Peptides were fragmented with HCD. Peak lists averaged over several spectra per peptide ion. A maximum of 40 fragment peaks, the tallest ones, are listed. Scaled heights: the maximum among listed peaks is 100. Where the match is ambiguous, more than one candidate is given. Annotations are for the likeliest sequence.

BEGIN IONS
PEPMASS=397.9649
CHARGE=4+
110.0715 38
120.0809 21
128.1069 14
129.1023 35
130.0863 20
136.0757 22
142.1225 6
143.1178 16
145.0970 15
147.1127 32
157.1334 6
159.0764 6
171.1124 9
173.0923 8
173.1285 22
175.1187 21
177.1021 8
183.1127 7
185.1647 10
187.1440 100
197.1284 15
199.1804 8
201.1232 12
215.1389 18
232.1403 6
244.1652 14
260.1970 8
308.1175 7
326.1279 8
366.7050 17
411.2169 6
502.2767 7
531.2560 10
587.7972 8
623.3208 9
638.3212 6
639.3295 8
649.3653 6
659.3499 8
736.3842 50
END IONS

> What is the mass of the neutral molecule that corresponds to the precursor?
1587.830 Da, the result of (m/z minus 1.00728) times 4.

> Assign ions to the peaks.
immonium H: 110.0715
int LG-28: 143.1178
int LG: 171.1124
int VT-28: 173.1285
y1: 175.1187
int VT-18: 183.1127
a2: 187.1440
b2-18: 197.1284
int VT: 201.1232
b2: 215.1389
int GMH: 326.1279
y4: 502.2767
y9^2+: 531.2560
y10^2+: 587.7972
y11^2+: 638.3212
y5: 639.3295
y6: 736.3842

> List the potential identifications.
TLVTLGMHPHQAQR
Probability: 0.99
Other candidates: -

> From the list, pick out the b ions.
b2.